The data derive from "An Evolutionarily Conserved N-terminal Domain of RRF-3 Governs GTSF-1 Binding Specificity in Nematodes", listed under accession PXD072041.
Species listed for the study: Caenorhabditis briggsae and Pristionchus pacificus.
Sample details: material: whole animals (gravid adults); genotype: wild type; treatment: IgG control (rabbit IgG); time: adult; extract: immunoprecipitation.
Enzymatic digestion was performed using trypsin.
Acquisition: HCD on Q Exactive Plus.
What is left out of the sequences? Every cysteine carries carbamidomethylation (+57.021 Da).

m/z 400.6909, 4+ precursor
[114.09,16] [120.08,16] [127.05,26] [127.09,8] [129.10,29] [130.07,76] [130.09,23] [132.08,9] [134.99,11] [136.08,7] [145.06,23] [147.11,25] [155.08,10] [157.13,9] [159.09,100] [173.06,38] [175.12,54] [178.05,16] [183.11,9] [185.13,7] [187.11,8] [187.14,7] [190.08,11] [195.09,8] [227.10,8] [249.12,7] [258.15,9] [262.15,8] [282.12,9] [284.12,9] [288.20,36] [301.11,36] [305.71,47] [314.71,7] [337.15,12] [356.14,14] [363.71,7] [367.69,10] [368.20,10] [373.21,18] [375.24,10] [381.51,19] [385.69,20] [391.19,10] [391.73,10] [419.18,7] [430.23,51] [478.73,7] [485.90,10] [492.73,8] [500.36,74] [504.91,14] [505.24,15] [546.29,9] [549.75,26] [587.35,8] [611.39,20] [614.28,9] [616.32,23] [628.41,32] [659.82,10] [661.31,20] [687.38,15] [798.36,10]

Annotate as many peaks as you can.
mz,ion
147.11,y1 +K
373.21,y3 +PE
187.11,y3++
430.23,y4 +G
659.82,y10++
485.90,y11+++ +H
504.91,y12+++ +G
145.06,b2 +SG
282.12,b3 +H
419.18,b4 +H
661.31,b6 +IE
798.36,b7 +H
492.73,b8++ +W
614.28,b10++ +WG
129.10,y1-H2O
130.09,y1-NH3
258.15,y2-H2O
127.05,b2-H2O
391.19,a4
284.12,int(GPE)
159.09,immonium W
505.24,y12+++ 13C

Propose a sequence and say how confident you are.
1) SGHHIEHWWGPEK, 99%

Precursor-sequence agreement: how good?
Against the calculated m/z of 400.6917, the error is -2.1 ppm.

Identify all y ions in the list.
y1, y3, y4, y10, y11 and y12.

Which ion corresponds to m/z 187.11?
It is y3++ at m/z 187.11: the last 3 residues (PEK), charge 2+.

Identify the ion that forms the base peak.
m/z 159.09 is identified as immonium W, representing the immonium ion of tryptophan.